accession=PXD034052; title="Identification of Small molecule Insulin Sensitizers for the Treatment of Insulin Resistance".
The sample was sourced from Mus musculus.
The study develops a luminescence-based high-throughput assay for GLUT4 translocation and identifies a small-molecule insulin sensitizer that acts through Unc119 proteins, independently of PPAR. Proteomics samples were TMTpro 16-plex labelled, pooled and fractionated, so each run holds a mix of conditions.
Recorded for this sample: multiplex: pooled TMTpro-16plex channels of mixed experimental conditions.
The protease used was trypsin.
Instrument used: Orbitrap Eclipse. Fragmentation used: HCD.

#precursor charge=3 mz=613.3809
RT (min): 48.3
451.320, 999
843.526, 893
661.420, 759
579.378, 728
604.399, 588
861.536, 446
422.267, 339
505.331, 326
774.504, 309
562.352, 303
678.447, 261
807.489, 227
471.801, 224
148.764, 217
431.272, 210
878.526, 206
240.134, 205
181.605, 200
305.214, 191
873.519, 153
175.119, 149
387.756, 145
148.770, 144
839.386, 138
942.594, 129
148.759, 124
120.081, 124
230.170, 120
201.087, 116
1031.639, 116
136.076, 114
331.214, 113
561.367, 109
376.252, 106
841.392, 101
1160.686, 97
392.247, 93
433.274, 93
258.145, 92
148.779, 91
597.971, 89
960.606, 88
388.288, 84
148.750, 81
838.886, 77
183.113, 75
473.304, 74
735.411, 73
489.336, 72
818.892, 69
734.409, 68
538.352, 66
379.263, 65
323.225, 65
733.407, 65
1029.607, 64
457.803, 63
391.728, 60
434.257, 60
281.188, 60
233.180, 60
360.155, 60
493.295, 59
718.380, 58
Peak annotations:
451.320: y1
843.526: b6-H2O
661.420: b4
579.378: y2
604.399: b3
861.536: b6
505.331: b2
774.504: b5
562.352: y2-NH3
678.447: y3
807.489: y4
878.526: y5
240.134: int(GLS-H2O)
305.214: tag ion
942.594: b7-H2O
201.087: int(AE)
1031.639: b8
331.214: y3-NH3^2
561.367: y2-H2O
1160.686: b9
392.247: b1
258.145: int(GLS)
960.606: b7
Putative peptide: [+304.2071]-SLVGLSVAEVQK[+304.2071] (prob. 0.99)
Mods: a TMTpro tag on the N-terminus and a TMTpro tag on K12
Monoisotopic mass: 1837.1170 Da
Precursor mass error: +2.1 ppm
Backbone bonds with an ion: 11 of 11
Taxon: Mus musculus
Neutral mass: 1837.121 Da
Peptide ends: one end was not made by the enzyme
Order taken from the database: none